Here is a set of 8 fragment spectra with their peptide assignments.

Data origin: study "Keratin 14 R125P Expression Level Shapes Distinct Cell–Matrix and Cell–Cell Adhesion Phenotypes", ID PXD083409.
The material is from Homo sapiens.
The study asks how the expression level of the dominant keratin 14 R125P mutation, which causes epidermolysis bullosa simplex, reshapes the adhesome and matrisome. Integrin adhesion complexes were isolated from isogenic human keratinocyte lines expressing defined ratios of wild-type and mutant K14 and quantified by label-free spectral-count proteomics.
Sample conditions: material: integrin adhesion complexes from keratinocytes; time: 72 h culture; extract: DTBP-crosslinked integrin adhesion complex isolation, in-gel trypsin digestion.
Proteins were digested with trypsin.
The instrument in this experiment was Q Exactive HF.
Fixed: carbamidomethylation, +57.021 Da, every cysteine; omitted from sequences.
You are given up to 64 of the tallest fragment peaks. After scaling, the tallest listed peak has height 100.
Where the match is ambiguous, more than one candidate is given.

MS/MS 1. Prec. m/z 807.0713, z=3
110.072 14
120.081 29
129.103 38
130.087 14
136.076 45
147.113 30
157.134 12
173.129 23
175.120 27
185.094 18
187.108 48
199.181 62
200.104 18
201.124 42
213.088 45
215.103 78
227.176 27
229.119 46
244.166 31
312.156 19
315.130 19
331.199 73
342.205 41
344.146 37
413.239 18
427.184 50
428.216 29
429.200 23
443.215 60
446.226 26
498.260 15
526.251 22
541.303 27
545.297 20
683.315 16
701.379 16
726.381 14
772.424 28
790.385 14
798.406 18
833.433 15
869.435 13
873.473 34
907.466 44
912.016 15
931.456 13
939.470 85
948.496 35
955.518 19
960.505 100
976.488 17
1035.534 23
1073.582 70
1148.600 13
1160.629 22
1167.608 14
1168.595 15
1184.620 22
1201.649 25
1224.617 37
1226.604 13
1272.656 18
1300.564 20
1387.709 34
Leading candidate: VDIDVPDVDVQGPDWHLKM(ox)PK
Probability: 99%
Mass error: +1.3 ppm
Protein's organism: Homo sapiens
Marked peaks:
| m/z | ion |
|---|---|
| 147.113 | y1 |
| 244.166 | y2 |
| 955.518 | y7 |
| 1167.608 | y9 |
| 1224.617 | y10 |
| 726.381 | y12++ |
| 833.433 | y14++ |
| 939.470 | y16++ |
| 215.103 | b2 |
| 443.215 | b4 |
| 129.103 | y1-H2O |
| 130.087 | y1-NH3 |
| 1160.629 | y10-CH4SO |
| 907.466 | y16-CH4SO++ |
| 187.108 | a2 |
| 312.156 | int. DVP |
| 344.146 | int. DID |
| 427.184 | int. DVPD |
| 429.200 | int. DVDV |
| 526.251 | int. PDVDV |
| 110.072 | imm(H) |

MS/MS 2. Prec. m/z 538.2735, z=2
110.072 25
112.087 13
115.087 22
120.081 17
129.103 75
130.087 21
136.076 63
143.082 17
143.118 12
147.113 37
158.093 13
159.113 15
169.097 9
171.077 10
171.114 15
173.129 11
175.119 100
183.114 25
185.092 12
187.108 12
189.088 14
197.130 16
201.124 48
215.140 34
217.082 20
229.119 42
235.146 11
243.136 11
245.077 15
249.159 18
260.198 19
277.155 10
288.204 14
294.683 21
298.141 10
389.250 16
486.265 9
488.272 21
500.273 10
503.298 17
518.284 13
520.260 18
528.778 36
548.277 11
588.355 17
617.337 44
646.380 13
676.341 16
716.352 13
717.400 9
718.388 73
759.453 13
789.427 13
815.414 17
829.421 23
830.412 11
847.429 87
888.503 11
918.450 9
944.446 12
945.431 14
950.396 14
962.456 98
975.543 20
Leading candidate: LDETNNTLR
Probability: 99%
Mass error: +1.8 ppm
Protein's organism: Homo sapiens
Marked peaks:
| m/z | ion |
|---|---|
| 175.119 | y1 |
| 288.204 | y2 |
| 389.250 | y3 |
| 503.298 | y4 |
| 617.337 | y5 |
| 718.388 | y6 |
| 847.429 | y7 |
| 962.456 | y8 |
| 229.119 | b2 |
| 158.093 | y1-NH3 |
| 486.265 | y4-NH3 |
| 829.421 | y7-H2O |
| 944.446 | y8-H2O |
| 945.431 | y8-NH3 |
| 201.124 | a2 |
| 197.130 | int. TL-H2O |
| 215.140 | int. TL |
| 217.082 | int. DE-CO |
| 245.077 | int. DE |
| 112.087 | imm(R-NH3) |

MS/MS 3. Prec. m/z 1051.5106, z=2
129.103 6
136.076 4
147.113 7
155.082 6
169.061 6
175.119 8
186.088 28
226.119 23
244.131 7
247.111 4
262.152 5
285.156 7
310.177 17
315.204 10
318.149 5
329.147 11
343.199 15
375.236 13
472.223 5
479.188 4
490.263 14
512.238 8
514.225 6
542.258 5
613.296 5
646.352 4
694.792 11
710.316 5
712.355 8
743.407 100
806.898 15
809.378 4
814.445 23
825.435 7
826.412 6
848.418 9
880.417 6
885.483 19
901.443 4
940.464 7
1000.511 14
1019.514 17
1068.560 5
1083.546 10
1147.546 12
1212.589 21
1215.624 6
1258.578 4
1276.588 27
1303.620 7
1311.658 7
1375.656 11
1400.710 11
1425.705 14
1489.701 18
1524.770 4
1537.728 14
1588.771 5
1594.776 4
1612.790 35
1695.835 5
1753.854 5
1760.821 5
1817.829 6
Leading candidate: ATAVM(ox)PDGQFKDISLSDYK
Probability: 99%
Mass error: +1.4 ppm
Protein's organism: Homo sapiens
Marked peaks:
| m/z | ion |
|---|---|
| 147.113 | y1 |
| 310.177 | y2 |
| 512.238 | y4 |
| 712.355 | y6 |
| 825.435 | y7 |
| 940.464 | y8 |
| 1068.560 | y9 |
| 1215.624 | y10 |
| 1400.710 | y12 |
| 1612.790 | y14 |
| 806.898 | y14++ |
| 880.417 | y15++ |
| 244.131 | b3 |
| 343.199 | b4 |
| 129.103 | y1-H2O |
| 1594.776 | y14-H2O |
| 1695.835 | y15-CH4SO |
| 848.418 | y15-CH4SO++ |
| 155.082 | b2-H2O |
| 226.119 | b3-H2O |
| 472.223 | b5-H2O |
| 315.204 | a4 |
| 1019.514 | p-CH4SO++ |
| 318.149 | int. AVM(ox) |
| 136.076 | imm(Y) |

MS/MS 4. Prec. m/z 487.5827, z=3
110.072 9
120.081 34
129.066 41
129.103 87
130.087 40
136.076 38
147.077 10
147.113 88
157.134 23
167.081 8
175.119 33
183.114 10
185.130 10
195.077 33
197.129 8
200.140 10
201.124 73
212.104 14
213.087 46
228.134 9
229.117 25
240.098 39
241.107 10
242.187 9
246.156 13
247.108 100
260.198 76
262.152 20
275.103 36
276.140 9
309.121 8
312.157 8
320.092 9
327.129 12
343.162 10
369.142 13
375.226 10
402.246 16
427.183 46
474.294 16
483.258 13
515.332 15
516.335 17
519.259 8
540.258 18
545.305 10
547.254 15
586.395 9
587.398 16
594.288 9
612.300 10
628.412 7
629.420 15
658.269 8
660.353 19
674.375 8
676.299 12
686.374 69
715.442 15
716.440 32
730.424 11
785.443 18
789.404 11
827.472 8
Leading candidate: VEGDM(ox)KVPDVDIK
Probability: 99%
Mass error: +2.3 ppm
Protein's organism: Homo sapiens
Marked peaks:
| m/z | ion |
|---|---|
| 147.113 | y1 |
| 260.198 | y2 |
| 375.226 | y3 |
| 474.294 | y4 |
| 686.374 | y6 |
| 785.443 | y7 |
| 229.117 | b2 |
| 676.299 | b6 |
| 129.103 | y1-H2O |
| 130.087 | y1-NH3 |
| 242.187 | y2-H2O |
| 612.300 | b6-CH4SO |
| 201.124 | a2 |
| 312.157 | int. VPD |
| 320.092 | int. GDM(ox) |
| 427.183 | int. PDVD |

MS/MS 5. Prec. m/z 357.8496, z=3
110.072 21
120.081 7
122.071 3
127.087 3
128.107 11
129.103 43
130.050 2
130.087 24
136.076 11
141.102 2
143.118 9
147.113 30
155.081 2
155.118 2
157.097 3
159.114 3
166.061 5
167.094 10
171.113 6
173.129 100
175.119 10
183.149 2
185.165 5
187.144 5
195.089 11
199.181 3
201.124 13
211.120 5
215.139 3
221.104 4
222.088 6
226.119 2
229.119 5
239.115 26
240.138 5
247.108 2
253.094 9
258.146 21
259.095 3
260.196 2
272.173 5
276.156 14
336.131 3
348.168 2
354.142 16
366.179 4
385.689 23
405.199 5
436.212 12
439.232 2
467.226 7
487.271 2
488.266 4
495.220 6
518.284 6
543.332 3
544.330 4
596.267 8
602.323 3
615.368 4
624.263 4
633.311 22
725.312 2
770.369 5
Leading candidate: SITHDIEEK
Probability: 99%
Mass error: +2.4 ppm
Protein's organism: Homo sapiens
Marked peaks:
| m/z | ion |
|---|---|
| 147.113 | y1 |
| 276.156 | y2 |
| 405.199 | y3 |
| 518.284 | y4 |
| 633.311 | y5 |
| 770.369 | y6 |
| 385.689 | y6++ |
| 436.212 | y7++ |
| 201.124 | b2 |
| 439.232 | b4 |
| 129.103 | y1-H2O |
| 130.087 | y1-NH3 |
| 258.146 | y2-H2O |
| 173.129 | a2 |
| 187.144 | int. IT-CO |
| 211.120 | int. TH-CO |
| 215.139 | int. IT |
| 221.104 | int. TH-H2O |
| 229.119 | int. DI |
| 239.115 | int. TH |
| 253.094 | int. HD |
| 259.095 | int. EE |
| 336.131 | int. THD-H2O |
| 354.142 | int. THD |
| 366.179 | int. HDI |
| 467.226 | int. ITHD |
| 495.220 | int. HDIE |
| 110.072 | imm(H) |

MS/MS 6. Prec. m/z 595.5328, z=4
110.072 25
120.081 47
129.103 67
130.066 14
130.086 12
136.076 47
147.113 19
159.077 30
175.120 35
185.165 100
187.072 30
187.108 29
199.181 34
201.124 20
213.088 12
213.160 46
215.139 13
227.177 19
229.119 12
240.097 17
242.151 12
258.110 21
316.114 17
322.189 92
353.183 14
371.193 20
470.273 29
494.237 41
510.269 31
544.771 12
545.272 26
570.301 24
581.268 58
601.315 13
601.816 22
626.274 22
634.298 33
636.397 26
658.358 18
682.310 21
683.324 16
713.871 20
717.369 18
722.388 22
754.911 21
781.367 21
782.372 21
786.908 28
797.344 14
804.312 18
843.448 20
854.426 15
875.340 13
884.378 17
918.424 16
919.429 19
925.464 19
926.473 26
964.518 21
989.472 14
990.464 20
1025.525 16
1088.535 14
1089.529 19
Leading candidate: EM(ox)YKTDLEKDIISDTSGDFR
Probability: 90%
Mass error: +3.1 ppm
Marked peaks:
| m/z | ion |
|---|---|
| 175.120 | y1 |
| 322.189 | y2 |
| 494.237 | y4 |
| 581.268 | y5 |
| 682.310 | y6 |
| 797.344 | y7 |
| 884.378 | y8 |
| 213.088 | b2-CH4SO |
| 683.324 | b11-NH3++ |
| 120.081 | imm(F) |
| 136.076 | imm(Y) |

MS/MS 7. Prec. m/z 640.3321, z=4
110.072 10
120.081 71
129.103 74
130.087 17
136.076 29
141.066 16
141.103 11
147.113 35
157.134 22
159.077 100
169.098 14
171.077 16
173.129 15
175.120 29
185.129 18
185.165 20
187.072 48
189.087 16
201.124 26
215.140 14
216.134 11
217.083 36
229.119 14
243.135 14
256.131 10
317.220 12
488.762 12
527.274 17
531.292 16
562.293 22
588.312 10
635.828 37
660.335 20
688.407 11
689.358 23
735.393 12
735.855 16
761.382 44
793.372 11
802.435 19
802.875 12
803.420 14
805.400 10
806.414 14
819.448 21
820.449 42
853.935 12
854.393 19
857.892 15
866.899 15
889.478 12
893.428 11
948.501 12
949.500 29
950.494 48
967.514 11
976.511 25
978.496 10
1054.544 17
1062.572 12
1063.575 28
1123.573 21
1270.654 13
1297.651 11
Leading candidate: DSGKVFTASPASIAATSFSEDTLKK
Probability: 90%
Mass error: +3.2 ppm
Protein's organism: Homo sapiens
Marked peaks:
| m/z | ion |
|---|---|
| 147.113 | y1 |
| 820.449 | y7 |
| 967.514 | y8 |
| 1054.544 | y9 |
| 1297.651 | y12 |
| 806.414 | b8 |
| 893.428 | b9 |
| 129.103 | y1-H2O |
| 130.087 | y1-NH3 |
| 802.435 | y7-H2O |
| 803.420 | y7-NH3 |
| 949.500 | y8-H2O |
| 950.494 | y8-NH3 |
| 635.828 | p-H2O++++ |
| 256.131 | int. ASP |
| 120.081 | imm(F) |

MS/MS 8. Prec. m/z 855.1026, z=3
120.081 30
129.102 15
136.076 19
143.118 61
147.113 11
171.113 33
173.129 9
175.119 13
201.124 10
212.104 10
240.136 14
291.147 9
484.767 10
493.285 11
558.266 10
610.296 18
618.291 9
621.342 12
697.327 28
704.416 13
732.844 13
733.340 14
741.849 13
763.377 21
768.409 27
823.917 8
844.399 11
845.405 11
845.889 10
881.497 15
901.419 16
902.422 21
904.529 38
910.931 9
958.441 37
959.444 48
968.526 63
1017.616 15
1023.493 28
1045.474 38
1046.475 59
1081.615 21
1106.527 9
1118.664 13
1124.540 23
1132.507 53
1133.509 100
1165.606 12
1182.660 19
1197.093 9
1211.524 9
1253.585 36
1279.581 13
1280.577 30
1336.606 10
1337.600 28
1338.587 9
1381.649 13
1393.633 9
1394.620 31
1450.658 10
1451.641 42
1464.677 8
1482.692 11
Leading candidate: AVTGYRDPYTEQTISLFQAM(ox)KK
Probability: 99%
Mass error: +2.8 ppm
Protein's organism: Homo sapiens
Marked peaks:
| m/z | ion |
|---|---|
| 147.113 | y1 |
| 493.285 | y4 |
| 621.342 | y5 |
| 768.409 | y6 |
| 881.497 | y7 |
| 968.526 | y8 |
| 484.767 | y8++ |
| 1081.615 | y9 |
| 1182.660 | y10 |
| 1197.093 | y20++ |
| 171.113 | b2 |
| 763.377 | b7 |
| 1023.493 | b9 |
| 1124.540 | b10 |
| 1253.585 | b11 |
| 1381.649 | b12 |
| 1482.692 | b13 |
| 741.849 | b13++ |
| 129.102 | y1-H2O |
| 704.416 | y6-CH4SO |
| 904.529 | y8-CH4SO |
| 1017.616 | y9-CH4SO |
| 1118.664 | y10-CH4SO |
| 1106.527 | b10-H2O |
| 618.291 | b11-H2O++ |
| 1464.677 | b13-H2O |
| 732.844 | b13-H2O++ |
| 733.340 | b13-NH3++ |
| 143.118 | a2 |
| 173.129 | int. VT-CO |
| 201.124 | int. VT |
| 120.081 | imm(F) |
| 136.076 | imm(Y) |